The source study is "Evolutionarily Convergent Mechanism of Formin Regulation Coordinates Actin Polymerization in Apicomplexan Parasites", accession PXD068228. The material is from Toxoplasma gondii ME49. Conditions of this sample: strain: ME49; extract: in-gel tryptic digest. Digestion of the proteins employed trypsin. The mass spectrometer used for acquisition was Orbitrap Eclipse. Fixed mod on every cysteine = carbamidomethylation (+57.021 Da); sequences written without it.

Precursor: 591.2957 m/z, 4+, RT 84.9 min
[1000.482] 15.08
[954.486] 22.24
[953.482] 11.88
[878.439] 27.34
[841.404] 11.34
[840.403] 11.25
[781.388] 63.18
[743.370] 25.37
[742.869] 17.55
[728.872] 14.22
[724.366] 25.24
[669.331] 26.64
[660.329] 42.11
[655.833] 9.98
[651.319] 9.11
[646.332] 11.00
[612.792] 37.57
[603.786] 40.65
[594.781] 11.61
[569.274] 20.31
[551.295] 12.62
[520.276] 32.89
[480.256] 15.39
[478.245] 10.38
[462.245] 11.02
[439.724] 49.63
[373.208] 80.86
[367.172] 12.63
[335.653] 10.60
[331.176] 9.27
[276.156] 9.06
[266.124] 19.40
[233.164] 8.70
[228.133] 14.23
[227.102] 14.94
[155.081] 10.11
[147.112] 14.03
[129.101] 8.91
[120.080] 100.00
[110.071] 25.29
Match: AGHTLASTNFHSLFPGGFFPEK
Chance of being right: 99%
Close rivals: none
Chemical formula: C111H156N28O30
Error: -0.2 ppm
Explained intensity: 82%
Backbone bonds with an ion: 15 of 21
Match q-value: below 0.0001
Precursor neutral mass: 2361.154 Da
Order not shown by the fragments: A1-H3, S7-F10, G17-F18
Peak assignments:
ion	m/z
y1	147.112
y2	276.156
y3	373.208
y4	520.276
y6	724.366
y7	781.388
y8	878.439
y8²⁺	439.724
b3	266.124
b4	367.172
b5	480.256
b6	551.295
b10	1000.482
b11²⁺	569.274
b12²⁺	612.792
b13²⁺	669.331
b14²⁺	742.869
y1-H2O	129.101
b5-H2O	462.245
b12-H2O²⁺	603.786
b13-H2O²⁺	660.329
PG internal	155.081
PE internal	227.102
imm. H	110.071
imm. F	120.080
b14²⁺ isotope	743.370